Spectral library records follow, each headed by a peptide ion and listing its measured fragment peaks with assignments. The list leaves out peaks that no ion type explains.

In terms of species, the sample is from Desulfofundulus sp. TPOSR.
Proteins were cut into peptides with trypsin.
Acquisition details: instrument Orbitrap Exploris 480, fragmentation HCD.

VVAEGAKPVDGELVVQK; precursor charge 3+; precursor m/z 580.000
101.071 4 imm(Q); 129.103 64 y1-H2O; 147.114 10 y1; 171.150 100 a2; 173.092 5 int(AE-CO); 199.145 49 b2;
201.088 8 int(AE); 215.140 12 int(EL-CO); 228.133 4 int(VQ); 243.135 11 int(EL); 257.162 11 y2-H2O; 258.108 12 int(AEG);
258.144 10 y2-NH3; 270.184 7 b3; 275.173 11 y2; 329.146 13 int(AEGA); 374.242 20 y3; 473.309 7 y4;
606.356 10 y11 2+; 670.387 15 y13 2+; 725.902 6 y14-H2O 2+; 734.908 12 y14 2+; 770.426 75 y15 2+; 772.461 8 y7;
787.432 7 b16-H2O 2+; 819.963 13 y16 2+; 1083.609 63 y10; 1211.694 4 y11; 1265.680 9 b13
Match confidence: 99%